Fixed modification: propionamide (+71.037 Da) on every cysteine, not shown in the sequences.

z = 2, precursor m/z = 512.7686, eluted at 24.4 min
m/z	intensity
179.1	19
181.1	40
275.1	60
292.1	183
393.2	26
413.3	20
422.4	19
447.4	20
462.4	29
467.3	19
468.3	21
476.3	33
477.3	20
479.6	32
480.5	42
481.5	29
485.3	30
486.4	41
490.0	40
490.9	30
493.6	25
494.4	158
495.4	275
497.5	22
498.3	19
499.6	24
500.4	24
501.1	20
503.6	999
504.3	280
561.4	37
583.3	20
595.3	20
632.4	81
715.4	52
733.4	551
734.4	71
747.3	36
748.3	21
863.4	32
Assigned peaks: [(462.4, "y4"), (561.4, "y5 +V"), (632.4, "y6 +A"), (733.4, "y7 +T"), (292.1, "b2 +YQ"), (393.2, "b3 +T"), (715.4, "y7-H2O"), (275.1, "b2-NH3"), (503.6, "prec-H2O^2"), (734.4, "y7 M+1")]
Peptide: YQTAVEVSK
Reliability: 0.99
Formula: C45H73N11O16
Theoretical neutral mass: 1023.5237 Da
Precursor mass error: -1.0 ppm
Cleavages seen: 4 of 8

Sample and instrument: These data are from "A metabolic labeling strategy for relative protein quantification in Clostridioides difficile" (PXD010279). The biological source of the sample is Clostridioides difficile 630. Experimental condition: strain: 630Δerm; material: cells; extract: cytosolic protein fraction; medium: brain heart infusion (BHI) complex medium; time: late exponential phase; internal standard: 15N-labelled cells grown on 15N-CDCM. Digestion enzyme: trypsin. Fragment spectra were generated by CID and measured on LTQ Orbitrap Velos. The fragment scans are low resolution (about ±0.5 m/z).